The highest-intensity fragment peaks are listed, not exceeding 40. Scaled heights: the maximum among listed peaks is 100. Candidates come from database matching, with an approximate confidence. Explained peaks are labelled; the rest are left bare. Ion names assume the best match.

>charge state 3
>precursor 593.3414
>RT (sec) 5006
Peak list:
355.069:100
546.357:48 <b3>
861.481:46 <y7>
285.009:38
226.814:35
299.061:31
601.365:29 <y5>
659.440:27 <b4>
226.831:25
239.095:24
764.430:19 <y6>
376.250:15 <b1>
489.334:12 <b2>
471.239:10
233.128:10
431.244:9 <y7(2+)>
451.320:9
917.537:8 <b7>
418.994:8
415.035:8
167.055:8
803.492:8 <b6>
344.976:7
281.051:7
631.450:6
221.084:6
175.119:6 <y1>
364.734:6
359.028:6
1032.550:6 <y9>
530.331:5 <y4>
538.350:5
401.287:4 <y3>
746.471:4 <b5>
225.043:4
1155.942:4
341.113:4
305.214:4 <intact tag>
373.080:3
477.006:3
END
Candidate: [+304.2071]-ALGLSGNPYAELLR
Certainty: very high
Modifications: a TMTpro tag on the N-terminus
Formula: C74[13C]7H133N19[15N]2O23
Theoretical neutral mass: 1777.0059 Da
Matched intensity: 41%
Backbone bonds with an ion: 12 of 13
Organism: Bdellovibrio bacteriovorus
Precursor neutral mass: 1777.002 Da

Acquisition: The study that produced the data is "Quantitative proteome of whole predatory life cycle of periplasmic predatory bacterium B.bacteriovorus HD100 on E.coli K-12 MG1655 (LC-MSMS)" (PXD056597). The sample derives from Bdellovibrio bacteriovorus HD100. Conditions of this sample: strain: HD100 and K-12 MG1655; material: cell pellet; genotype: wild type; medium: Ca/HEPES buffer. Peptides were generated by digestion with trypsin. MS used: Orbitrap Fusion Lumos.